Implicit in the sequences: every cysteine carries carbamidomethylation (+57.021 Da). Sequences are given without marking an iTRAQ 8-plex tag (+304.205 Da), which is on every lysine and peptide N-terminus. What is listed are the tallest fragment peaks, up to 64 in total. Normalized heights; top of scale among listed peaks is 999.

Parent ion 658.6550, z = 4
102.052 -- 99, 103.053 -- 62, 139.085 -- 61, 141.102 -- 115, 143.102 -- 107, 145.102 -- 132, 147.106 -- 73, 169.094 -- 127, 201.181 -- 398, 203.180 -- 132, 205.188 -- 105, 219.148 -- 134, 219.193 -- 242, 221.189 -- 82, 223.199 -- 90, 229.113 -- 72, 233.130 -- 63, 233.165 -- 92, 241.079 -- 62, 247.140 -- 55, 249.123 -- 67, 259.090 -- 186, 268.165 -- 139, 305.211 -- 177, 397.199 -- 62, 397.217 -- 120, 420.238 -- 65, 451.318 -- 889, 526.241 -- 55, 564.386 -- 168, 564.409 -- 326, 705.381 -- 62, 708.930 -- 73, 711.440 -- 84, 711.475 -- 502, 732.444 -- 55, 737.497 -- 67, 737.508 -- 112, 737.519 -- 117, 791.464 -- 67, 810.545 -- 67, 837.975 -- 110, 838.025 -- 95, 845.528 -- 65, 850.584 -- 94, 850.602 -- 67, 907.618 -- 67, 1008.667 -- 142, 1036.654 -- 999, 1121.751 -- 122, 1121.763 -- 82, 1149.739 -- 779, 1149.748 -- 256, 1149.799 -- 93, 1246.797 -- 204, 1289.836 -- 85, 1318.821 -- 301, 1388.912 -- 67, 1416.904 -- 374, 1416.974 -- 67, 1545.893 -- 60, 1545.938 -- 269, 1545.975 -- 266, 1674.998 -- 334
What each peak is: 451.32 is y1 +K, 564.41 is y2 +L, 711.48 is y3 +F, 810.55 is y4 +V, 737.51 is b1 +K, 850.60 is b2 +I, 907.62 is b3 +G, 1036.65 is b4 +E, 1149.75 is b5 +I, 1246.80 is b6 +P, 1416.90 is b8 +AV, 1545.94 is b9 +E, 1675.00 is b10 +E, 1008.67 is a4, 1121.75 is a5, 1388.91 is a8, 259.09 is int. EE, 268.17 is int. PAV, 305.21 is cleaved tag
Likeliest peptide: KIGEIPAVEEFVFLK, probability 0.99
Mods: only the fixed ones
Calculated mass: 2630.5815 Da
Mass error: +3.6 ppm
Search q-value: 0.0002

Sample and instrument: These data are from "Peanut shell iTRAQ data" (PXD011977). Sample organism: Arachis hypogaea. The sample: run type: fraction series; material: shell; extract: high-pH reversed-phase peptide fraction; itraq channels: mixed treatment conditions. Proteolytic enzyme: trypsin. Acquisition instrument: TripleTOF 5600.